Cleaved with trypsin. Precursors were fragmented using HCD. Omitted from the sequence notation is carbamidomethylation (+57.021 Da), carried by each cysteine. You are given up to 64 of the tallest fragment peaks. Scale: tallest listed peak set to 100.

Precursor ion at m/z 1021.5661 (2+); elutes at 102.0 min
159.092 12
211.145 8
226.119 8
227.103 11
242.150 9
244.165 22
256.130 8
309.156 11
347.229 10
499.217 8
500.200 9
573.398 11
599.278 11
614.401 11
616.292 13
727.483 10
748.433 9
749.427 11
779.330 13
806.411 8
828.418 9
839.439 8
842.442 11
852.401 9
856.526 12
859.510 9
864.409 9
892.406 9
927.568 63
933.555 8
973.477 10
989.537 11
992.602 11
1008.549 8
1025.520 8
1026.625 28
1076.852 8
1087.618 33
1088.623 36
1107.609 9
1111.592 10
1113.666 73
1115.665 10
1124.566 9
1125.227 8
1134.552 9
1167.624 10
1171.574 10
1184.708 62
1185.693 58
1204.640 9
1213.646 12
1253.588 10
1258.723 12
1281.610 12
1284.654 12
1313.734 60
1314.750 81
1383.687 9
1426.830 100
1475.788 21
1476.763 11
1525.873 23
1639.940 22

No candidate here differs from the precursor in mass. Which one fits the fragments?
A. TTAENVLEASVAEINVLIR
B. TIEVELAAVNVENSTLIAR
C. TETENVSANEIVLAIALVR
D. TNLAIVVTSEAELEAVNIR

TTAENVLEASVAEINVLIR (A). Matched b and y ions: 12 for A, 0 for B, 0 for C and 0 for D.

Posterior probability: 99%
Labelled peaks: y13 = 1426.83; y10 = 1113.67; y8 = 927.57; y11 = 1184.71; y12 = 1313.73; y9 = 1026.63; y14 = 1525.87; y15 = 1639.94; b6 = 616.29; y7 = 856.53; b6-NH3 = 599.28; y5 = 614.40; y6 = 727.48; b5-NH3 = 500.20; b3-H2O = 256.13; b5-H2O = 499.22